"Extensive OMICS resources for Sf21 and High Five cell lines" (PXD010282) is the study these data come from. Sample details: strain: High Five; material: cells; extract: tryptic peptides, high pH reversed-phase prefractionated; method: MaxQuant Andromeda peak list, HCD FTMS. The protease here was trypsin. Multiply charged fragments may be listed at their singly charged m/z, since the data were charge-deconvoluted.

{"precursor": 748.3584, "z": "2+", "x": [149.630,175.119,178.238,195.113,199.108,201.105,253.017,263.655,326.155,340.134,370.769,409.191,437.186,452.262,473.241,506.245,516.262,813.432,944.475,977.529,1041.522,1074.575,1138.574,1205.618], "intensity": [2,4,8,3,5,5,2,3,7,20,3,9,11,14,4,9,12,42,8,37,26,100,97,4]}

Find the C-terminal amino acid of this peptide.
Arginine [R].

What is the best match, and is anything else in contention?
EPMPPMPSLPPM[Oxidation]R
Confidence: very high, 99%
Alternative assignments: -

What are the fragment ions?
1074.58: y10-CH4SO
1138.57: y10
813.43: y7
977.53: y9-CH4SO
1041.52: y9
340.13: b3-H2O
452.26: y4-CH4SO
516.26: y4
437.19: b4-H2O
944.48: y8
326.16: int. PMP
199.11: a2
1205.62: y11-CH4SO
175.12: y1
195.11: int. PP

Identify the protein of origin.
RNA-binding protein lark isoform X1 (LOC118271581, A0A2H1VW38, Spodoptera frugiperda), residues 273 to 285 (shared; other genes: 1).

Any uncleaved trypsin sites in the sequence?
Count: 0.